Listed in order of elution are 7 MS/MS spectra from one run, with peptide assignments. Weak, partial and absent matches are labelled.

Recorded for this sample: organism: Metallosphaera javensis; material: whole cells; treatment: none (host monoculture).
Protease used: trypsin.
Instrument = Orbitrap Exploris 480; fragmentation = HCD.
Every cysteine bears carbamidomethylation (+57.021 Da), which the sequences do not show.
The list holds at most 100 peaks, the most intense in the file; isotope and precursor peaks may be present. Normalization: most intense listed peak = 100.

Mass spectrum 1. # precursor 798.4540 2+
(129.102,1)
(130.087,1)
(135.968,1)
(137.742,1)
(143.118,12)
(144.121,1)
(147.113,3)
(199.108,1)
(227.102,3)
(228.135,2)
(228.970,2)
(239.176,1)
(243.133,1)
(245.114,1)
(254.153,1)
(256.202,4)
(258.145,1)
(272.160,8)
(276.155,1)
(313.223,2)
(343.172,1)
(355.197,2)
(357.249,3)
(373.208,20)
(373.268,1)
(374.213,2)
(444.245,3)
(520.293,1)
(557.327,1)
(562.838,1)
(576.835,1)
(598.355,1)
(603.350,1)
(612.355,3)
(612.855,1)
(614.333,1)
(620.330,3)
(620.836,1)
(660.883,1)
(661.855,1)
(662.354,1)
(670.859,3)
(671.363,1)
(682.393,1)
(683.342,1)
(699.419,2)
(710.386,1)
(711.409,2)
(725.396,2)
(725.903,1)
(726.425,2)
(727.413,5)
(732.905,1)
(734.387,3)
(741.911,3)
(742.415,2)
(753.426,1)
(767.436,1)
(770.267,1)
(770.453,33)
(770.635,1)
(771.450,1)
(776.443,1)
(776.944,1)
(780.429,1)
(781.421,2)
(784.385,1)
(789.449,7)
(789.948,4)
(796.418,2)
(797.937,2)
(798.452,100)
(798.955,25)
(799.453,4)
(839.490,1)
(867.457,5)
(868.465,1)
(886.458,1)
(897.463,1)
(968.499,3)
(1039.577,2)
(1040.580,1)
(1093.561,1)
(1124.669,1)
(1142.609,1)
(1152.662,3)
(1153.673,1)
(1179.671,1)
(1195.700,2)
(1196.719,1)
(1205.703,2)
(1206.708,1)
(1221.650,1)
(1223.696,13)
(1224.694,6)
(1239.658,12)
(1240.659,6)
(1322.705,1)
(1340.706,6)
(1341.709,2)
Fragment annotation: 147.113 is y1 | 276.155 is y2 | 373.208 is y3 | 444.245 is y4 | 557.327 is y5 | 886.458 is y8 | 1142.609 is y11 | 1239.658 is y12 | 620.330 is y12(2+) | 1340.706 is y13 | 670.859 is y13(2+) | 741.911 is y14(2+) | 256.202 is b2 | 357.249 is b3 | 839.490 is b8 | 1039.577 is b10 | 520.293 is b10(2+) | 1152.662 is b11 | 576.835 is b11(2+) | 1223.696 is b12 | 612.355 is b12(2+) | 660.883 is b13(2+) | 725.396 is b14(2+) | 129.102 is y1-H2O | 130.087 is y1-NH3 | 258.145 is y2-H2O | 355.197 is y3-H2O | 1221.650 is y12-H2O | 1322.705 is y13-H2O | 661.855 is y13-H2O(2+) | 732.905 is y14-H2O(2+) | 239.176 is b2-NH3 | 1205.703 is b12-H2O | 603.350 is b12-H2O(2+) | 1124.669 is a11 | 1195.700 is a12 | 789.449 is p-H2O(2+) | 798.452 is p(2+) | 199.108 is internal-TP | 227.102 is internal-PE | 243.133 is internal-EL | 272.160 is internal-K[Methyl]E | 374.213 is y3 13C | 612.855 is b12(2+) 13C | 620.836 is y12(2+) 13C | 662.354 is y13-H2O(2+) 13C | 671.363 is y13(2+) 13C | 725.903 is b14(2+) 13C | 742.415 is y14(2+) 13C | 789.948 is p-H2O(2+) 13C | 798.955 is p(2+) 13C | 799.453 is p(2+) 13C2 | 1040.580 is b10 13C | 1153.673 is b11 13C | 1206.708 is b12-H2O 13C | 1224.694 is b12 13C | 1240.659 is y12 13C | 1341.709 is y13 13C
Shortlist: {"IK[Methyl]TPGGK[Methyl]EAELAPEK": "fairly high"}
Order not shown by the fragments: G5-K7, A9-E10

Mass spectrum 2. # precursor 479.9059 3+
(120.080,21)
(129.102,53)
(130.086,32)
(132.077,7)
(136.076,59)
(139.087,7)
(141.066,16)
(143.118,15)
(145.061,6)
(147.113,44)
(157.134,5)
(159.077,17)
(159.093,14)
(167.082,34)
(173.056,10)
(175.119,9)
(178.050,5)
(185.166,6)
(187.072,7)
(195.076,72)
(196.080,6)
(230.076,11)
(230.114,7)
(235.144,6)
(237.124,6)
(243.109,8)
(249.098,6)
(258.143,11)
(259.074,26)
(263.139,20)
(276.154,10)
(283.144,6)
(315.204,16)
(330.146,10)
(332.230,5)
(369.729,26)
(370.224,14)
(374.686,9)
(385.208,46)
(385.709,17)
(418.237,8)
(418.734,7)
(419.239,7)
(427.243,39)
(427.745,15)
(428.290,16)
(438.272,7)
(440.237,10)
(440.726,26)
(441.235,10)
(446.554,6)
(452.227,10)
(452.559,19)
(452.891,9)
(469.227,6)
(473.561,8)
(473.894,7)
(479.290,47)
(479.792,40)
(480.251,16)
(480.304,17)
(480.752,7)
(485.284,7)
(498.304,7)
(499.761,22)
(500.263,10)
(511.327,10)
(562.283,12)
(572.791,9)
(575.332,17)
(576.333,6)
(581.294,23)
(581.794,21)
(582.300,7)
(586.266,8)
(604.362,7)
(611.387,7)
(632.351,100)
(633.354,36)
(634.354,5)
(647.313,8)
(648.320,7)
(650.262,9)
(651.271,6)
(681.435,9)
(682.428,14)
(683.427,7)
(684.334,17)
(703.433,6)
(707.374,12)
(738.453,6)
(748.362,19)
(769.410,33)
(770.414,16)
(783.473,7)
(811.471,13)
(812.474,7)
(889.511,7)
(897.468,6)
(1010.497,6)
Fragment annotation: no ion series assigned
Shortlist: unassigned

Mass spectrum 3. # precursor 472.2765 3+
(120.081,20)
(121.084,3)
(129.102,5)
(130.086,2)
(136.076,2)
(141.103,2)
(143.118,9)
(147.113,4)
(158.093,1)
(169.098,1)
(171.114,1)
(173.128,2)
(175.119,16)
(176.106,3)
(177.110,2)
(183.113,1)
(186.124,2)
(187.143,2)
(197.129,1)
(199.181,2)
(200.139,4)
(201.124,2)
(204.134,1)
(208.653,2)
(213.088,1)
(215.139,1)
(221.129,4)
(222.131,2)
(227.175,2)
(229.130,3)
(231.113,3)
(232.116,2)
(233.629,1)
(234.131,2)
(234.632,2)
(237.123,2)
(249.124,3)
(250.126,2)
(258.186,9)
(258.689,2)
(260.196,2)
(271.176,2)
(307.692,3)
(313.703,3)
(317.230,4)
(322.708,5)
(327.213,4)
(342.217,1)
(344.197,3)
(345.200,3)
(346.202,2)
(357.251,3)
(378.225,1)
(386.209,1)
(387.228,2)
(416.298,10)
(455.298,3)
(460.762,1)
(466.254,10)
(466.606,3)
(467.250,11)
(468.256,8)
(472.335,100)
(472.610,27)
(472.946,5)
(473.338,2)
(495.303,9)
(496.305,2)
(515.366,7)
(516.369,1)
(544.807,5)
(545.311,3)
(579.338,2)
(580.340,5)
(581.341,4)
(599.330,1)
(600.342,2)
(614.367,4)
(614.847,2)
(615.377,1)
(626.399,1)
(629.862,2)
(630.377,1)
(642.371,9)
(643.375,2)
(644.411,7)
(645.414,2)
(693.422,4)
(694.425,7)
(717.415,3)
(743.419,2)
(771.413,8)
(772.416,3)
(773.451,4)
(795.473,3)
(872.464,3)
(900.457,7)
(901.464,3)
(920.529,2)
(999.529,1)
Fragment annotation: no ion series assigned
Shortlist: no reliable match

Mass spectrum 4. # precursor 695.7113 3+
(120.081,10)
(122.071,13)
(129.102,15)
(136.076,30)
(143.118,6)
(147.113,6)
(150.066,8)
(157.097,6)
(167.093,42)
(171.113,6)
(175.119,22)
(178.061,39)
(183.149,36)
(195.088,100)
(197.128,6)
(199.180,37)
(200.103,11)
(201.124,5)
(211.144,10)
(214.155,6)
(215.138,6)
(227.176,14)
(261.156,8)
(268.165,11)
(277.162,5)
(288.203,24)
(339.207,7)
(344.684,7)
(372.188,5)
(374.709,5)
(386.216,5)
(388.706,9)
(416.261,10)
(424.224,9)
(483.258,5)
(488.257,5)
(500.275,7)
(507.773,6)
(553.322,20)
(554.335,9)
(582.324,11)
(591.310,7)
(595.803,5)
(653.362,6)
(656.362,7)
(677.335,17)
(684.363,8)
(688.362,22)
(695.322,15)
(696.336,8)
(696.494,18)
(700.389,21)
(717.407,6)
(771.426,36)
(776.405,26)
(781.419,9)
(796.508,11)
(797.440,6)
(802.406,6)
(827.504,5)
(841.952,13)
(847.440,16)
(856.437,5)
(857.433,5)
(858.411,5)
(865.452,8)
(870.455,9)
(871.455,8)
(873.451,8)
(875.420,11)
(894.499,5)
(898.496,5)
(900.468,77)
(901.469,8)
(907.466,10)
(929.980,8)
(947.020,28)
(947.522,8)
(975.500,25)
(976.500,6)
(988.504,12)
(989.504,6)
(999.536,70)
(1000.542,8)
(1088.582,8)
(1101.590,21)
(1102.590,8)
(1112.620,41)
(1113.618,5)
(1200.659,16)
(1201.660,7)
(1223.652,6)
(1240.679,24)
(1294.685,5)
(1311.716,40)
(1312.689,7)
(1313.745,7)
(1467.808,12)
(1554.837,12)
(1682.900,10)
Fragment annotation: 175.119 is y1 | 700.389 is y5 | 771.426 is y6 | 386.216 is y6(2+) | 900.468 is y7 | 999.536 is y8 | 500.275 is y8(2+) | 1112.620 is y9 | 201.124 is b2 | 1312.689 is b11 | 847.440 is b14(2+) | 1294.685 is b11-H2O | 120.081 is Imm-F | 136.076 is Imm-Y | 901.469 is y7 13C | 1000.542 is y8 13C | 1113.618 is y9 13C
Shortlist: {"LSVDDRWVIVEAYFKSR isolated at M+2": "fairly high"}
Order not shown by the fragments: L1-S2, V3-V8, Y13-F14, K15-S16

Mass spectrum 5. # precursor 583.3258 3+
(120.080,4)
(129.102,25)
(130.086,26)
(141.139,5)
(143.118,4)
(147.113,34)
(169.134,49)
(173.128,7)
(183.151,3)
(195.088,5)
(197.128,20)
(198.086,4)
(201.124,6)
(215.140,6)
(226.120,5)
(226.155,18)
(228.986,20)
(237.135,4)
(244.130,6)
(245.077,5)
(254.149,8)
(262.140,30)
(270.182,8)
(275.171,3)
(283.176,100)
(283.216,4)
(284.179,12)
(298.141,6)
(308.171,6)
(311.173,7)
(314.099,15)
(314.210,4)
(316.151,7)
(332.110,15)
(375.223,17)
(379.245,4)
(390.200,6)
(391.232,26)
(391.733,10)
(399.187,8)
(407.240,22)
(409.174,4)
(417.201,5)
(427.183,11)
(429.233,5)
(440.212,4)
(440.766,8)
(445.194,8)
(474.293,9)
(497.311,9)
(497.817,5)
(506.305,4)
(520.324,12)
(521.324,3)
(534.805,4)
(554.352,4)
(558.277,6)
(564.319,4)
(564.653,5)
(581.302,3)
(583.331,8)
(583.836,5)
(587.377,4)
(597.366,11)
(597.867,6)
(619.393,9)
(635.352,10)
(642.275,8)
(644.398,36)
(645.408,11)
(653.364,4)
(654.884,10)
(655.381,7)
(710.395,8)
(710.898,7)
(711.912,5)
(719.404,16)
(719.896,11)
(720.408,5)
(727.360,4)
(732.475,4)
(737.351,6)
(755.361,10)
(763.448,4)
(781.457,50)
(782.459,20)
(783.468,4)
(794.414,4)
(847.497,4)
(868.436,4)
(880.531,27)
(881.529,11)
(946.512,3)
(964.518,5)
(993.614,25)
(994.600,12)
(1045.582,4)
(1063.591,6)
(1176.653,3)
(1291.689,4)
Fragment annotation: 147.113 is y1 | 262.140 is y2 | 375.223 is y3 | 474.293 is y4 | 587.377 is y5 | 644.398 is y6 | 781.457 is y7 | 391.232 is y7(2+) | 880.531 is y8 | 440.766 is y8(2+) | 993.614 is y9 | 497.311 is y9(2+) | 597.366 is y11(2+) | 654.884 is y12(2+) | 719.404 is y13(2+) | 564.319 is y16(3+) | 198.086 is b3 | 311.173 is b4 | 440.212 is b5 | 642.275 is b7 | 755.361 is b8 | 868.436 is b9 | 581.302 is b12(2+) | 129.102 is y1-H2O | 130.086 is y1-NH3 | 244.130 is y2-H2O | 763.448 is y7-H2O | 710.395 is y13-H2O(2+) | 737.351 is b8-H2O | 283.176 is a4 | 727.360 is a8 | 254.149 is internal-GT[Dehydrated]I | 270.182 is internal-GLV | 298.141 is internal-DSI-H2O | 308.171 is internal-HGL | 314.099 is internal-EDS-H2O | 314.210 is internal-SIL | 316.151 is internal-DSI | 332.110 is internal-EDS | 407.240 is internal-LVHG | 429.233 is internal-DSIL | 445.194 is internal-IEDS | 284.179 is a4 13C | 391.733 is y7(2+) 13C | 497.817 is y9(2+) 13C | 564.653 is y16(3+) 13C | 597.867 is y11(2+) 13C | 645.408 is y6 13C | 655.381 is y12(2+) 13C | 710.898 is y13-H2O(2+) 13C | 782.459 is y7 13C | 783.468 is y7 13C2 | 881.529 is y8 13C
Shortlist: {"GGT[Dehydrated]IEDSILVHGLVLDK": "low", "GGTIE[Dehydrated]DSILVHGLVLDK": "very low"}

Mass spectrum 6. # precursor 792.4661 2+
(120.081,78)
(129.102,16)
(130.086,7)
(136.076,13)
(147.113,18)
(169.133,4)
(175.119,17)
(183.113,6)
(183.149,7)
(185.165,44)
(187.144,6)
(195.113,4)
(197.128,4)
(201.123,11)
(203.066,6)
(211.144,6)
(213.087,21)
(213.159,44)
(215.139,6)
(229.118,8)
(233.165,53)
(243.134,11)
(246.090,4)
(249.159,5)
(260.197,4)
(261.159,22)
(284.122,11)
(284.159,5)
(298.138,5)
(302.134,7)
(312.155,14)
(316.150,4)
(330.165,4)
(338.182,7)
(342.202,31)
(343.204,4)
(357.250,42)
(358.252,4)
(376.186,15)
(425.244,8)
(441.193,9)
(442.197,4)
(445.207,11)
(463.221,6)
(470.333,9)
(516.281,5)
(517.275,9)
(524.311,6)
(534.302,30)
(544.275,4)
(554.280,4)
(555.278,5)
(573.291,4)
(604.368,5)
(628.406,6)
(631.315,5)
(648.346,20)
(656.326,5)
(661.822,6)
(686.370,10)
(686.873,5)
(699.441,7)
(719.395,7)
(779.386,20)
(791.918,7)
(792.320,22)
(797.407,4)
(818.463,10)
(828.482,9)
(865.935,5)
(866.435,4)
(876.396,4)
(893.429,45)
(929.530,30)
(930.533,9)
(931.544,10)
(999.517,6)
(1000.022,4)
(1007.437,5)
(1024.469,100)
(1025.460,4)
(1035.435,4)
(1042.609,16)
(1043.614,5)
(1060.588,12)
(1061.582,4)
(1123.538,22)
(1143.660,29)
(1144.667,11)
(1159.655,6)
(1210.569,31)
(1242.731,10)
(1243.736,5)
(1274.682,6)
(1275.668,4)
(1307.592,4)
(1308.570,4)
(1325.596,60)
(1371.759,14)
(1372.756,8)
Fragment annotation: no ion series assigned
Shortlist: no reliable match

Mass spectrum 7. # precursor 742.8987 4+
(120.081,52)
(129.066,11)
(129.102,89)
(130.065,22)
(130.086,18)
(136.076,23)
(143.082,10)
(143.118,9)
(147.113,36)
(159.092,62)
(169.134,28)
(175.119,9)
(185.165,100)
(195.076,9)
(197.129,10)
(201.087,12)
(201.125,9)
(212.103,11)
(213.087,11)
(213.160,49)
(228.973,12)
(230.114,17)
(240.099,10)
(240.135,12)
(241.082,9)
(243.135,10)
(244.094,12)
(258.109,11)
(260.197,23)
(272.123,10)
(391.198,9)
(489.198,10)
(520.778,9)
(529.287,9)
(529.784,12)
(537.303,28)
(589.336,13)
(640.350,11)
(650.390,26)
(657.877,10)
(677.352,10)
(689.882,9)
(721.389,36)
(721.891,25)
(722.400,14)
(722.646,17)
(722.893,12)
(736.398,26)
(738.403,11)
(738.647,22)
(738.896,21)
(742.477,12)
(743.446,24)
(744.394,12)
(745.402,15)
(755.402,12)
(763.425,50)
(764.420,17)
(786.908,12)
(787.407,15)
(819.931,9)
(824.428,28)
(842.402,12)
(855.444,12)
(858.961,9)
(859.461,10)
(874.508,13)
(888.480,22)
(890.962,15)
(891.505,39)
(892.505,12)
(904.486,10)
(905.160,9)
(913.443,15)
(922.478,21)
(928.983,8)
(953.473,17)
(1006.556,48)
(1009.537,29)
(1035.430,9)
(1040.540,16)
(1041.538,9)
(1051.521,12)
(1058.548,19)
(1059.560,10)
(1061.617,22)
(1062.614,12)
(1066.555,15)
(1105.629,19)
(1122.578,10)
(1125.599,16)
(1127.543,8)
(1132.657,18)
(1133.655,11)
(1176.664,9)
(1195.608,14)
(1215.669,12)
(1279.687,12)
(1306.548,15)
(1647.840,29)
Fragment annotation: 147.113 is y1 | 260.197 is y2 | 763.425 is y6 | 891.505 is y7 | 1061.617 is y9 | 1279.687 is y11 | 640.350 is y11(2+) | 689.882 is y12(2+) | 755.402 is y13(2+) | 819.931 is y14(2+) | 855.444 is y15(2+) | 890.962 is y16(2+) | 904.486 is y24(3+) | 258.109 is b2 | 129.102 is y1-H2O | 130.086 is y1-NH3 | 240.099 is b2-H2O | 241.082 is b2-NH3 | 489.198 is b4-NH3 | 1058.548 is b9-NH3 | 529.287 is b9-H2O(2+) | 529.784 is b9-NH3(2+) | 721.389 is b13-H2O(2+) | 786.908 is b14-H2O(2+) | 787.407 is b14-NH3(2+) | 230.114 is a2 | 738.403 is p-H2O(4+) | 738.647 is p-NH3(4+) | 272.123 is internal-AAE | 120.081 is Imm-F | 721.891 is b13-H2O(2+) 13C | 738.896 is p-NH3(4+) 13C | 892.505 is y7 13C | 1059.560 is b9-NH3 13C | 1062.614 is y9 13C
Shortlist: {"QETFVK[Methyl]INTIAAEMVMSGIKPMFQLK": "very low"}